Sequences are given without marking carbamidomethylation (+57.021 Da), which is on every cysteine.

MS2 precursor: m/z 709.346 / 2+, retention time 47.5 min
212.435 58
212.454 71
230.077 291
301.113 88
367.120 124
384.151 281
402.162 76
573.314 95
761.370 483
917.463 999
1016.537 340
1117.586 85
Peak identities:
y5 573.314
y7 761.370
y9 917.463
y10 1016.537
y11 1117.586
b2 230.077
b3 301.113
b4 402.162
b4-H2O 384.151
Assignment: DNATVGVGMGQVNR [highly likely]
Modified residues: none | Molecular formula: C56H96N20O21S | Theoretical neutral mass: 1416.6780 Da | Explained intensity: 92% | Source protein: Bifunctional phosphoribosylaminoimidazolecarboxamide formyltransferase/IMP cyclohydrolase (purH, A0ACD4B8Z2) | Location: 446-459

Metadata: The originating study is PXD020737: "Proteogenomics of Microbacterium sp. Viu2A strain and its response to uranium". Source organism: Microbacterium sp. Experimental condition: strain: Viu2A. Digestion protease: trypsin. What were the spectra measured on? Q Exactive HF.